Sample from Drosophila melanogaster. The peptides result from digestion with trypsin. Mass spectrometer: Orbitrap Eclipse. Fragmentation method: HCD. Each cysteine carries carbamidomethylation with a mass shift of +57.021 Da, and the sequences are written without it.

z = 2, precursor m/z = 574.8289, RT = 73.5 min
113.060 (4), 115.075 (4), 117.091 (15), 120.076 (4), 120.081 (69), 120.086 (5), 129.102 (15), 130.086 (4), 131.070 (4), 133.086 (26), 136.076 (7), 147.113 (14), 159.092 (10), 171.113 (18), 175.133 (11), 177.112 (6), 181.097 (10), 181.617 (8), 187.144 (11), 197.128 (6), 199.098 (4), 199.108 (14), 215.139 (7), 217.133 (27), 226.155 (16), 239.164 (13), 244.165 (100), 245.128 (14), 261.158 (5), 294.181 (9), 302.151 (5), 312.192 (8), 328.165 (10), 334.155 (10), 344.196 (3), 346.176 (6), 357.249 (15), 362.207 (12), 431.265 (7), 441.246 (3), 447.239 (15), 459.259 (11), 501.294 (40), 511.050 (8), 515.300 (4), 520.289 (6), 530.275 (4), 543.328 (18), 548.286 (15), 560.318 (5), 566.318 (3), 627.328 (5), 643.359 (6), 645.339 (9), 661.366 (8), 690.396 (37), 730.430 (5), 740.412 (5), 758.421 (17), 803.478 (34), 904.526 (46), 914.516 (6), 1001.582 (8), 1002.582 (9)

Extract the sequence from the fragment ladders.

The precursor, m/z 574.8289 with charge state 2+, has neutral mass 1147.643 Da.

The y ladder begins at 19.018 (water plus a proton) and is read from the C-terminus:
y1 147.113: +128.095 = K
y2 244.165: +97.052 = P
y3 357.249: +113.084 = L/I
y4 543.328: +186.079 = W
y5 690.396: +147.068 = F
y6 803.478: +113.082 = L/I
y7 904.526: +101.048 = T
y8 1001.582: +97.056 = P
From the last y ion up to MH+: 147.07 = F

The b ions, taken from the N-terminus, build up from a proton (1.007):
b2 245.128: +244.121 = a gap that may be F + P, or L/I + M (this step gives no order)
b3 346.176: +101.048 = T
b4 459.259: +113.083 = L/I

FPTLFWLPK is the matched peptide, and its calculated mass is 1147.643 Da. The ladders do not distinguish L from I.

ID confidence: 0.99
Peaks accounted for: 120.081: F immonium; 129.102: y1-H2O; 130.086: y1-NH3; 147.113: y1; 159.092: W immonium; 171.113: int. PT-CO; 181.097: int. PT-H2O; 187.144: int. TL-CO; 197.128: int. TL-H2O; 199.108: int. PT; 215.139: int. TL; 217.133: a2; 226.155: y2-H2O; 244.165: y2; 245.128: b2; 261.158: int. LF; 294.181: int. PTL-H2O; 312.192: int. PTL; 328.165: b3-H2O; 334.155: int. FW; 344.196: int. TLF-H2O; 346.176: b3; 357.249: y3; 362.207: int. TLF; 431.265: a4; 441.246: b4-H2O; 447.239: int. LFW; 459.259: b4; 501.294: y8++; 543.328: y4; 548.286: int. TLFW; 560.318: int. LFWL; 566.318: precursor-NH3++; 645.339: int. PTLFW; 690.396: y5; 758.421: int. PTLFWL; 803.478: y6; 904.526: y7; 1001.582: y8; 1002.582: y8 M+1